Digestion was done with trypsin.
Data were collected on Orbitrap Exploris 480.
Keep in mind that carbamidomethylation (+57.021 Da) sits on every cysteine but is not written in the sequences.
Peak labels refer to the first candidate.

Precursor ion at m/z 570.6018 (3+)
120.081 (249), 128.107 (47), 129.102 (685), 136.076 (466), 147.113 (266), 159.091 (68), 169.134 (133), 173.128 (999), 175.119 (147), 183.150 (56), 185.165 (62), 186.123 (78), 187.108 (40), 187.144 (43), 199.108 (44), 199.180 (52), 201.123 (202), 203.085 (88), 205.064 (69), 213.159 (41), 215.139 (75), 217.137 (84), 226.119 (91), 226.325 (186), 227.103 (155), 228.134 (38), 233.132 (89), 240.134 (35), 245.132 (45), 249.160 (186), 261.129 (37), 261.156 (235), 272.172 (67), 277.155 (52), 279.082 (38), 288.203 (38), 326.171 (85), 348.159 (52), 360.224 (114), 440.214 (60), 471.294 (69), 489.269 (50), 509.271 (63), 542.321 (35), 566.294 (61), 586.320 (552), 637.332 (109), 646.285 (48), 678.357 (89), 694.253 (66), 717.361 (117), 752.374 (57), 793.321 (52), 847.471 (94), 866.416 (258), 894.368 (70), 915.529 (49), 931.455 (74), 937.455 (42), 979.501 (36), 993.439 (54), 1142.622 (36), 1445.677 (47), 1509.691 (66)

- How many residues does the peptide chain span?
  Its length is 15 residues.

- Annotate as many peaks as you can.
  y_1 (147.113), y_2 (261.156), y_3 (360.224), y_4 (489.269), y_5 (586.320), y_6 (717.361), y_8 (931.455), b_2 (201.123), b_3 (348.159), b_8 (894.368), b_9 (993.439), y_1-H2O (129.102), y_13-CH4SO (1445.677), a_2 (173.128), internal-PEV (326.171), internal-PEVN (440.214)

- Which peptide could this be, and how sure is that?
  SIM[Oxidation]MDGKDVMPEVNK
Confidence: 90%
Runners-up: SIMM[Oxidation]DGKDVMPEVNK (5%)

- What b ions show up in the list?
  b2, b3, b8 and b9.